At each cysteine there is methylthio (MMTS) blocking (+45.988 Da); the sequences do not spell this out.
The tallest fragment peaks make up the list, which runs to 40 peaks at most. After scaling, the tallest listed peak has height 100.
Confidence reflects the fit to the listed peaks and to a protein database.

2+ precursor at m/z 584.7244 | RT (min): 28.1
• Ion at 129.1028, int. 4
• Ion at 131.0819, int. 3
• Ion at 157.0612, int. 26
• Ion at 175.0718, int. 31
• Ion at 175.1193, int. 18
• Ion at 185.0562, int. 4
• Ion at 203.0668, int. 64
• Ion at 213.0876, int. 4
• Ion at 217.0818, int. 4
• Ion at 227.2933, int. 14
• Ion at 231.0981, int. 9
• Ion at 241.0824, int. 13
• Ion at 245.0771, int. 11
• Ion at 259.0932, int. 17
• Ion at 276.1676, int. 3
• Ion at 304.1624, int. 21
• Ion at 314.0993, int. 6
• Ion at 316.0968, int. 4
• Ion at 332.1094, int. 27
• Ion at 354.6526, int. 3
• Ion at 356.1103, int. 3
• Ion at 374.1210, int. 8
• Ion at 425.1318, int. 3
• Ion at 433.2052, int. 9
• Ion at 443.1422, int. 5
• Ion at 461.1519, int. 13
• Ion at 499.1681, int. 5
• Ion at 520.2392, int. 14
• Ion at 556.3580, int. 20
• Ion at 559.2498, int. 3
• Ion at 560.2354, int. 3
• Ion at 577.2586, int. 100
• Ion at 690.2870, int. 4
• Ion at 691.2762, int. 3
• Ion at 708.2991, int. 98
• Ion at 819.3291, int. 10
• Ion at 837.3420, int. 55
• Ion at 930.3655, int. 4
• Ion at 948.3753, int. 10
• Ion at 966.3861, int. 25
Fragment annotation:
y5: 577.2586
y6: 708.2991
b2: 203.0668
y7: 837.3420
a2: 175.0718
b3: 332.1094
y8: 966.3861
y2: 304.1624
y1: 175.1193
int(EE): 259.0932
y4: 520.2392
b4: 461.1519
int(EE-18): 241.0824
int(DE): 245.0771
y8-18: 948.3753
y7-18: 819.3291
y3: 433.2052
int(EE-28): 231.0981
int(DEE): 374.1210
b3-18: 314.0993
b4-18: 443.1422
int(SE): 217.0818
b2-18: 185.0562
y6-18: 690.2870
y5-18: 559.2498
y6^2+: 354.6526
y5-17: 560.2354
y6-17: 691.2762
int(DEE-18): 356.1103
What it could be: {"SDEEMGSEER": "99%"}
Molecular formula: C43H69N13O23S | Mass error: -0.6 ppm | Backbone bonds with an ion: 8 of 9 | Stretches of unproven order: S1-D2

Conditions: Origin (species): Arabidopsis thaliana. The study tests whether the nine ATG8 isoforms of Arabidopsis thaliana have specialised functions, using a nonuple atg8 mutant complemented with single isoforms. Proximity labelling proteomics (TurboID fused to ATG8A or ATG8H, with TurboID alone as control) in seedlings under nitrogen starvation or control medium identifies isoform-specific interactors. The sample: strain: Col-0; material: seedlings, 7-day-old; extract: streptavidin pull-down of biotinylated proteins, on-bead trypsin digest. Protein cleavage by trypsin. Recorded with HCD fragmentation (instrument: Orbitrap Exploris 480).